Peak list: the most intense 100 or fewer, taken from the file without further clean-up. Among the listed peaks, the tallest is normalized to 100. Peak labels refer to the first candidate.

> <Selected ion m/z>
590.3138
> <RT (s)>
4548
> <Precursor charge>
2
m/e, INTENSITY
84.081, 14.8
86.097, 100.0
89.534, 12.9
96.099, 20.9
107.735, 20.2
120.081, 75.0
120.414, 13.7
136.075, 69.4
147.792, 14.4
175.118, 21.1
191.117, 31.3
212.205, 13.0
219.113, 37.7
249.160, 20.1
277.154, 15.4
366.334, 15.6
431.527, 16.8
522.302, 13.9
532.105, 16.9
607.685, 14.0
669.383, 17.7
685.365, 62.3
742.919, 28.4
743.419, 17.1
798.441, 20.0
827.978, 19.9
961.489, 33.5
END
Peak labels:
- 86.097: imm L/I
- 120.081: imm F
- 136.075: imm Y
- 175.118: y1
- 191.117: a2
- 219.113: b2
- 249.160: internal YI-CO
- 277.154: internal YI
- 522.302: y4
- 685.365: y5
- 798.441: y6
Interpretation: FAYIYIFSR (prob. 0.99)
Elemental formula: C60H82N12O13 | Calculated monoisotopic mass: 1178.6124 Da | Precursor error: +0.5 ppm | Cleavages seen: 5 of 8 | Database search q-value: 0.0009

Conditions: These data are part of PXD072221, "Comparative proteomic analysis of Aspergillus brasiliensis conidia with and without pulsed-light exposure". The sample was prepared from Aspergillus brasiliensis CBS 101740. Shotgun proteomics compared Aspergillus brasiliensis conidia exposed to a high-fluence pulsed-light treatment (xenon lamp) with untreated conidia, to assess molecular alterations such as oxidative damage. Four biological replicates per condition, label-free. The digestion used trypsin. Instrument = Q Exactive HF.